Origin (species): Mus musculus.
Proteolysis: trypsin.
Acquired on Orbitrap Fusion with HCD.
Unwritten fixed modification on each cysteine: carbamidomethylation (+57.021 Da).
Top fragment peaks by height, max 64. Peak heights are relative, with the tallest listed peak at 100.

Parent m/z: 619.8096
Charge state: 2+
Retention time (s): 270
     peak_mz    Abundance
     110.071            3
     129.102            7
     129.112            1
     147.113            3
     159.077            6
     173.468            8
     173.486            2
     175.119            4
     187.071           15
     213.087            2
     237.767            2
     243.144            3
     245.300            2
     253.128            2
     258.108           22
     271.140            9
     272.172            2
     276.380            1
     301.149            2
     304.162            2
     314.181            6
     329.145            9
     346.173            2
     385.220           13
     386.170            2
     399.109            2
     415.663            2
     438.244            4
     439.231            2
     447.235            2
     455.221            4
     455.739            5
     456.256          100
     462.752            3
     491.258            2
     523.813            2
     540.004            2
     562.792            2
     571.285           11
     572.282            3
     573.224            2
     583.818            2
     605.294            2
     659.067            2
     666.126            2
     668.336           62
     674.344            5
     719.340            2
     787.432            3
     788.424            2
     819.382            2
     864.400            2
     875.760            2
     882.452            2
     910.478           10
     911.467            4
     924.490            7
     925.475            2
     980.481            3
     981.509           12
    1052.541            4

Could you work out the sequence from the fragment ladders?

Precursor neutral mass is 1237.605 Da (m/z 619.8096, charge state 2+).

y-ion ladder, read starting at the C-terminus, from H2O plus a proton (19.018):
y1 175.119: +156.101 = R
y2 272.172: +97.053 = P
y4 456.256: +184.084 = a gap that fits P + S (order open)
y ion 910.478: +454.222 = a gap (residues unknown)
y ion 981.509: +71.031 = A
y ion 1052.541: +71.032 = A
Last y -> MH+ (whole peptide): 186.07 = a gap that fits W, or A + D, or E + G (order open)

With a proton (1.007) as the starting point, the b ladder from the N-terminus reads:
b ion 187.071: +186.064 = a gap that fits W, or A + D, or E + G (order open)
b ion 258.108: +71.037 = A
b ion 329.145: +71.037 = A
b ion 571.285: +242.140 = a gap that fits E + L/I, or K + N (order open)
b ion 668.336: +97.051 = P

Across the two ladders, b 668.336 to the complement of y 456.256: 115.03 = D

So far the sequence reads <186.064>AA<242.140>PD<184.084>PR, with masses in place of the unread parts.

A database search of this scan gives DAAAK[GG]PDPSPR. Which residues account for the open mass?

186.064: DA, 186.064 by calculation
242.140: K[GG], 242.138 by calculation
184.084: PS, 184.085 by calculation
Total: 1237.605 Da calculated, 1237.605 Da from the precursor.

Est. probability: 0.99
Ions assigned: y(1) = 175.119 | y(2) = 272.172 | y(4) = 456.256 | y(7) = 910.478 | y(7)^2 = 455.739 | y(8) = 981.509 | y(8)^2 = 491.258 | y(9) = 1052.541 | b(2) = 187.071 | b(3) = 258.108 | b(4) = 329.145 | b(5) = 571.285 | b(6) = 668.336 | y(4)-18 = 438.244 | y(4)-17 = 439.231 | a(2) = 159.077 | a(4) = 301.149 | PD internal = 213.087 | AK[GG] internal = 314.181 | AAK[GG] internal = 385.220 | K[GG]PD internal = 455.221 | Imm-R = 129.112